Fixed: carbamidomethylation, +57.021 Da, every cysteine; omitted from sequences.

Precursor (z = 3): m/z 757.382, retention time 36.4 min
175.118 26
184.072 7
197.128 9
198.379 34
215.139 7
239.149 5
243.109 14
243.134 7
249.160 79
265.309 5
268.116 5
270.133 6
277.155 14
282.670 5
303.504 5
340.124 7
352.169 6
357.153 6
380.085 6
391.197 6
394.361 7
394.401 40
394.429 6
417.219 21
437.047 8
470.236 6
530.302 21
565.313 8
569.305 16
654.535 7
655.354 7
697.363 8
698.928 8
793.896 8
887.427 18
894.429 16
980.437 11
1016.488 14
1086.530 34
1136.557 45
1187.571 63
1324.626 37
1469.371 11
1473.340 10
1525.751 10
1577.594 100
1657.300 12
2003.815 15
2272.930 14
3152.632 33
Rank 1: LYNQNISLHTAQNNEINQR [99%]
Calculated mass: 2269.1200 Da; Share of listed intensity explained: 38%; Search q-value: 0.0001; Source protein: WD repeat-containing protein 47 (A0A3Q0KSQ9); Protein positions: 262-280; Protein's organism: Schistosoma mansoni; Observed mass: 2269.124 Da
Ion assignments: 175.12 is y1, 249.16 is a2, 277.16 is b2, 357.15 is int(NQN), 391.20 is b3, 417.22 is y3, 470.24 is int(NQNI), 530.30 is y4, 887.43 is y7, 1086.53 is y9, 1187.57 is y10, 1324.63 is y11

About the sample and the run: Sample organism: Schistosoma mansoni. Conditions of this sample: material: esophageal fragment; time: adult, 45 days after mouse infection. The digestion used trypsin.